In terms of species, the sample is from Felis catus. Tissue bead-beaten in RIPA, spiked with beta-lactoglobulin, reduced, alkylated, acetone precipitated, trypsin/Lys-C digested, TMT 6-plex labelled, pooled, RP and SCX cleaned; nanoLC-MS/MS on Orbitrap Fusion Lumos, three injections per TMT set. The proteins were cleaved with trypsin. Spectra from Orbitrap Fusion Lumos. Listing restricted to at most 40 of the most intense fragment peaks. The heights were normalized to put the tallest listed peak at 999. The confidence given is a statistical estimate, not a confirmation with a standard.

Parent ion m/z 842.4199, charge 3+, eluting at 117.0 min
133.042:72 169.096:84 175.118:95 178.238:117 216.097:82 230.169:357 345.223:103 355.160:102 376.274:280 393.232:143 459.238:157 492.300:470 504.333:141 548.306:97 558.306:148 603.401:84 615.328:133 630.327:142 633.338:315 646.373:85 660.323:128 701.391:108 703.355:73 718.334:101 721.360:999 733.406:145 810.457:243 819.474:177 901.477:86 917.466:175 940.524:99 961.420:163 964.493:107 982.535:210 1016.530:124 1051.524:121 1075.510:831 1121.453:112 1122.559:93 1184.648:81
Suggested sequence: [TMT6plex]-YVPGSSSGSANTLPAADPFTGSGR
Conf.: very likely, 90%
PTMs: a TMT 6/10/11-plex tag on the N-terminus | Error: -0.7 ppm | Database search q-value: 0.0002 | Protein match: Phospholipase A2 activating protein (PLAA, A0ABI7YV21) | Position in protein: 477-500 | Species: Felis catus | Order not fixed by the main ion series: P3-G4, S6-G8, N11-L13, P14-D17, P18-G23
Interpreted peaks:
169.096	internal-PA
175.118	y1
216.097	internal-NT
230.169	tag ion
355.160	internal-PAAD
393.232	b1
492.300	b2
646.373	b4
703.355	y7-H2O
721.360	y7
733.406	b5
964.493	b8
1051.524	b9
1075.510	y11
1122.559	b10